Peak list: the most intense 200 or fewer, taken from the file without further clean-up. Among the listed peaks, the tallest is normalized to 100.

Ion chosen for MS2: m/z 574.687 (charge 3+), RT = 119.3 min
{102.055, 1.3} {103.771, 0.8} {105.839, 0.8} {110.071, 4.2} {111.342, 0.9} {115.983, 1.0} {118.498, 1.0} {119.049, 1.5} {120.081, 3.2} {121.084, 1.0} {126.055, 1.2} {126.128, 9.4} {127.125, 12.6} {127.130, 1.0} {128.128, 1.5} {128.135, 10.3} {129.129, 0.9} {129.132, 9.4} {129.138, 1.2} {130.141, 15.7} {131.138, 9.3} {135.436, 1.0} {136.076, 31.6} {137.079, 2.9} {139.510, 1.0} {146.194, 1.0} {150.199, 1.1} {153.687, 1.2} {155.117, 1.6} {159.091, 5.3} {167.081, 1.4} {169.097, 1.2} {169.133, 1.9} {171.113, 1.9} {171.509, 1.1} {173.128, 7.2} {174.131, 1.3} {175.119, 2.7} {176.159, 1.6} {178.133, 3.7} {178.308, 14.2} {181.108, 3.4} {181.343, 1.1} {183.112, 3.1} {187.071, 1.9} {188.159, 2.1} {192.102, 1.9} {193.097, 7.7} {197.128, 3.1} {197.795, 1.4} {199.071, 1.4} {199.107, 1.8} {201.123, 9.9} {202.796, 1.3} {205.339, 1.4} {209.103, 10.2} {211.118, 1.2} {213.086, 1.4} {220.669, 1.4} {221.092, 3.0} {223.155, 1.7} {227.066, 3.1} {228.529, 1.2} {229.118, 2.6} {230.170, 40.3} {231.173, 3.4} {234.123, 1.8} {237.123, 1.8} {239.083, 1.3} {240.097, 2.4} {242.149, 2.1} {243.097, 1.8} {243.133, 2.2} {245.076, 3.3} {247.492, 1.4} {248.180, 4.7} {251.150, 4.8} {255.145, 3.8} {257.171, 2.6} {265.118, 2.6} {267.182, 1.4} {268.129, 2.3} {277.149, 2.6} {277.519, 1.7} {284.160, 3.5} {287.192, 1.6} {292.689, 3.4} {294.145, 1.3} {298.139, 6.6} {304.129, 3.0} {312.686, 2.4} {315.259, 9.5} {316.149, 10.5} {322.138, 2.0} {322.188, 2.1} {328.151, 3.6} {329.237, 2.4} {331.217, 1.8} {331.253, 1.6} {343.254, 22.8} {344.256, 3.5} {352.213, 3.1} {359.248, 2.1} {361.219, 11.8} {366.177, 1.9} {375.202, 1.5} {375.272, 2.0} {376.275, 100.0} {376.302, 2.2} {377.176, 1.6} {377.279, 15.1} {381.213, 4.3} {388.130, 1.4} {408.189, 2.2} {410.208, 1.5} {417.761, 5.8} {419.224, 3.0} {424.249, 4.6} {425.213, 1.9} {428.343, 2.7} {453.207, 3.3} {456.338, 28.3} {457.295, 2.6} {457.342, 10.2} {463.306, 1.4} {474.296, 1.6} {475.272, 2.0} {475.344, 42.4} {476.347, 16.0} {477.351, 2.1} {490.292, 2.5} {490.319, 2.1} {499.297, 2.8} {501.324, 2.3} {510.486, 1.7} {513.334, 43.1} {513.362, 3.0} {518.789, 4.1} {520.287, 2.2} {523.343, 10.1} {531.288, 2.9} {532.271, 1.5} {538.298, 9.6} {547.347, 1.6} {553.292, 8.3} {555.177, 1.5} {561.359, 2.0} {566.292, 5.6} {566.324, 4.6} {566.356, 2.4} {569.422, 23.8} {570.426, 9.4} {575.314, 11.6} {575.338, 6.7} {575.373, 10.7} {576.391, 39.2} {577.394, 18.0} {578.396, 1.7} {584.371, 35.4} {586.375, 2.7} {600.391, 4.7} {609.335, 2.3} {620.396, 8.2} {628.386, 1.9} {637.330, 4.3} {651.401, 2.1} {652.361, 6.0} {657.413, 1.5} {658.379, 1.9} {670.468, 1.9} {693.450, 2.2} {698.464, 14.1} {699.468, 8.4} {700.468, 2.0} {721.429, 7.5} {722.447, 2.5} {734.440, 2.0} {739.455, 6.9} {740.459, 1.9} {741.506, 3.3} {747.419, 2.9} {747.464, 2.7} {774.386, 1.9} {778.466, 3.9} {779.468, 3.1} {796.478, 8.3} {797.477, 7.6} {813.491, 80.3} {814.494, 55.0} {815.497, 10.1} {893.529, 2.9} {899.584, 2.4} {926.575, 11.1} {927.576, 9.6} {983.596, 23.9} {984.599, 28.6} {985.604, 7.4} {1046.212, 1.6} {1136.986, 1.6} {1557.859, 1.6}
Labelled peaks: 376.275 y1 +K(+229.16) | 475.344 y2 +V | 576.391 y3 +T | 739.455 y4 +Y | 796.478 y5 +G | 343.254 b1 +(+229.16)-L | 456.338 b2 +L | 569.422 b3 +L | 698.464 b4 +E | 813.491 b5 +D | 926.575 b6 +L | 983.596 b7 +G | 359.248 y1-NH3 | 778.466 y5-H2O | 315.259 a1 | 428.343 a2 | 670.468 a4 | 171.113 int. LG | 173.128 int. TV-CO | 183.112 int. TV-H2O | 193.097 int. GY-CO | 201.123 int. TV | 221.092 int. GY | 227.066 int. ED-H2O | 229.118 int. DL | 237.123 int. YT-CO | 243.133 int. LE | 245.076 int. ED | 265.118 int. YT | 304.129 int. GYT-H2O | 322.138 int. GYT | 102.055 immonium E | 136.076 immonium Y | 230.170 cleaved tag | 126.128 reporter ion | 127.125 reporter ion | 127.130 reporter ion | 128.128 reporter ion | 128.135 reporter ion | 129.129 reporter ion | 129.132 reporter ion | 129.138 reporter ion | 130.141 reporter ion | 131.138 reporter ion | 137.079 immonium Y M+1 | 174.131 int. TV-CO M+1 | 231.173 cleaved tag M+1 | 344.256 b1 M+1 | 377.279 y1 M+1 | 457.342 b2 M+1 | 476.347 y2 M+1 | 477.351 y2 M+2 | 570.426 b3 M+1 | 577.394 y3 M+1 | 578.396 y3 M+2 | 699.468 b4 M+1 | 700.468 b4 M+2 | 740.459 y4 M+1 | 779.468 y5-H2O M+1 | 797.477 y5 M+1 | 814.494 b5 M+1 | 815.497 b5 M+2 | 927.576 b6 M+1 | 984.599 b7 M+1 | 985.604 b7 M+2
Sequences that fit:
#1 (+229.16)-LLLEDLGYTVK(+229.16)	near certain
Molecular formula: C75[13C]8H138N14[15N]2O22 | Calculated mass: 1721.0381 Da | Cleavages seen: 10 of 10 | Observed mass: 1721.039 Da

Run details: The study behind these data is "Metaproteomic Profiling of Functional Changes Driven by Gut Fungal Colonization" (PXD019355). The sample derives from Mus musculus. Gnotobiotic mice were colonized with a bacterial consortium, a fungal consortium, both, or kept germ-free to study how gut fungi change the host proteome. Jejunal tissue was analysed with TMT 6-plex labelling, with several samples mixed in each run. Cleavage enzyme: trypsin. Acquired on Orbitrap Fusion Lumos with HCD.